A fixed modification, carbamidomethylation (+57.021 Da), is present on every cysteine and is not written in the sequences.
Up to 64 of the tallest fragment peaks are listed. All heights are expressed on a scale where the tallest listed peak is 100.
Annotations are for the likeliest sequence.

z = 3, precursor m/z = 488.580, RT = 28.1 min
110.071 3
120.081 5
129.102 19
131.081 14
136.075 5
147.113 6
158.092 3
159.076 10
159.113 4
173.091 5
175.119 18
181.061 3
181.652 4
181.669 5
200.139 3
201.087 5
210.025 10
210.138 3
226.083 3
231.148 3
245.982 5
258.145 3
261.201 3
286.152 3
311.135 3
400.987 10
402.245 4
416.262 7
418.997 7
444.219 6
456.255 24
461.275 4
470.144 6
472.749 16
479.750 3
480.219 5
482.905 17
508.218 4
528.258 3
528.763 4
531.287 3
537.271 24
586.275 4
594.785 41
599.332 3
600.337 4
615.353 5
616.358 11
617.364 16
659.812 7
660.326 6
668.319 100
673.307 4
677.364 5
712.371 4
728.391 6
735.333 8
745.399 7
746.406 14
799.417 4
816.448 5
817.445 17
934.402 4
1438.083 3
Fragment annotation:
* 668.319 = y10++
* 594.785 = y9++
* 537.271 = y8++
* 175.119 = y1
* 482.905 = p-NH3+++
* 472.749 = y7++
* 659.812 = y10-NH3++
* 660.326 = y5
* 120.081 = immonium F
* 799.417 = y6-NH3
* 402.245 = y3
* 586.275 = y9-NH3++
* 528.763 = y8-NH3++
* 531.287 = y4
* 528.258 = y8-H2O++
* 158.092 = y1-NH3
* 286.152 = y2-NH3
Best match: KFDEQREEVQR, probability 99%
Modified residues: none
Elemental formula: C61H98N20O22
Intensity explained: 46%
Cleavages seen: 8 of 10
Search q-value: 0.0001
From protein: Peptidoglycan endopeptidase RipA (ripA, O53168)
Residues whose order the peaks leave open: Q5-R6, V9-Q10

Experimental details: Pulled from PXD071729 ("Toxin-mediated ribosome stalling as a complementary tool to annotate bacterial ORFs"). Sample: Mycobacterium tuberculosis H37Rv. Digest: trypsin. The mass spectrometer used for acquisition was Orbitrap Eclipse.